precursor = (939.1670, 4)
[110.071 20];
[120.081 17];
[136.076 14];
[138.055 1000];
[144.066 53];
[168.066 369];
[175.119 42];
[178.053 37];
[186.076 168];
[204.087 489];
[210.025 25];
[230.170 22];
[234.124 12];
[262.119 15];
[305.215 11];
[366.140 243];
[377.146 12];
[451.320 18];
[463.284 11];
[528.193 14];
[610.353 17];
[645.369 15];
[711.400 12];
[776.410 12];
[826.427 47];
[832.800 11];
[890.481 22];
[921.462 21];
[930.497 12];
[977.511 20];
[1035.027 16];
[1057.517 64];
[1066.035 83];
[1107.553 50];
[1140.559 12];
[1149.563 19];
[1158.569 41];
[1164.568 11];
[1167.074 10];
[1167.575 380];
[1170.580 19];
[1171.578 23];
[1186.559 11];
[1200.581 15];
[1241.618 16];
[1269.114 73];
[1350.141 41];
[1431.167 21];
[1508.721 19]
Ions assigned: 175.119 = y1 +R, 645.369 = y5, 776.410 = y6 +M, 463.284 = b2 +[TMTpro]-GT, 610.353 = b3 +F, 711.400 = b4 +T, 826.427 = b5 +D, 1170.580 = b8 +C[Carbamidomethyl]AL, 1241.618 = b9 +A, 138.055 = HexNAc fragment oxonium, 144.066 = HexNAc fragment oxonium, 168.066 = HexNAc-2H2O oxonium, 186.076 = HexNAc-H2O oxonium, 204.087 = HexNAc oxonium, 366.140 = HexHexNAc oxonium, 528.193 = Hex2HexNAc oxonium, 1066.035 = Y0^2, 1167.575 = Y1^2, 1269.114 = Y2^2, 1350.141 = Y3^2, 1431.167 = Y4^2, 120.081 = immonium F, 305.215 = intact tag, 1171.578 = b8 13C
Proposed peptide: [TMTpro]-GTFTDC[Carbamidomethyl]ALAN[Glycan:HexNAc4Hex5]MTQQIR
Assignment confidence: 0.90
Bonds covered: 9 of 15
Source protein: Collagen alpha-2(VI) chain (Col6a2, Q02788)
Precursor neutral mass: 3752.639 Da
Order not shown by the fragments: G1-T2, C6-L8, T12-I15

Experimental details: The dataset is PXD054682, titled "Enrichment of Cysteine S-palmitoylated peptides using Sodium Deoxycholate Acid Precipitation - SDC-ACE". The study covers Acyrthosiphon pisum and Mus musculus. Experimental condition: material: tissue membrane protein fraction (pooled TMT mix of six tissues); tmt channels: kidney, heart, brain, liver, brown adipose tissue, white adipose tissue (2 replicates each), tissue mixture; extract: SDC-ACE enriched de-palmitoylated peptides; method: TMTpro labelling, high pH RP fractionation, Orbitrap Exploris 480, HCD; fraction: high pH fraction 04. The protease here was trypsin. Fragmentation by HCD.